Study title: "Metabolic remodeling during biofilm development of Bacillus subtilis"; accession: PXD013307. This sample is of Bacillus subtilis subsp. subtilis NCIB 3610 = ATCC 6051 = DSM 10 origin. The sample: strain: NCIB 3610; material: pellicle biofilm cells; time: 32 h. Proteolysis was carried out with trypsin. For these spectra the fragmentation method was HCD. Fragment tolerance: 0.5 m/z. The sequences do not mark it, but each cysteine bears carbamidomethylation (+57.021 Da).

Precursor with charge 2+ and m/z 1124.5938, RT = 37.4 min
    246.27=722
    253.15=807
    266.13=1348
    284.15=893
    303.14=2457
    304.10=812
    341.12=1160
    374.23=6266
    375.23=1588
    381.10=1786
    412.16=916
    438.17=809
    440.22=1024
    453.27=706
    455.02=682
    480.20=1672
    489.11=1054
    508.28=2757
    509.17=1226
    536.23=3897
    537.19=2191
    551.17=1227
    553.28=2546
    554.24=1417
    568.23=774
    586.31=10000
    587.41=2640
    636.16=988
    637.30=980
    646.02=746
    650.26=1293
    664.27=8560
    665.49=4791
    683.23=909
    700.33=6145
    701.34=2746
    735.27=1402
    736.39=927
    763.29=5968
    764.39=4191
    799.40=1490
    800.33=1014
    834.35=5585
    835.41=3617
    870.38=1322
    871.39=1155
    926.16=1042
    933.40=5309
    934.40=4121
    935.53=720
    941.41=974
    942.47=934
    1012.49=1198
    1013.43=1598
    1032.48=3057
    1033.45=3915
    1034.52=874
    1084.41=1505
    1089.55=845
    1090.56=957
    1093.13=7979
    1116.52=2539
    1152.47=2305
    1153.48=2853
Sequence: ALVDHQVAVVGM(+15.99)AAAVNPDAGVK
Conf.: almost certain, 99%
Not ruled out: -
Formula: C97H162N28O31S | Monoisotopic mass: 2247.1682 Da | Share of listed intensity explained: 57% | Bond coverage: 18 of 22 | Protein: Phosphate-binding protein PstS (pstS, P46338) | Species: Bacillus subtilis
Peaks accounted for:
ion	m/z
y6	586.31
b6	664.27
y4	374.23
y7	700.33
b7	763.29
b8	834.35
b9	933.40
b5	536.23
b8 isotope	835.41
b10	1032.48
a5	508.28
y7 isotope	701.34
y6 isotope	587.41
y3	303.14
b4-H2O	381.10
y4 isotope	375.23
y8	799.40
a7	735.27
b3-H2O	266.13
y9	870.38
y11	1012.49
y5	489.11
y10	941.41
y7-NH3	683.23
b3	284.15
b11	1089.55
y6-H2O	568.23
y2	246.27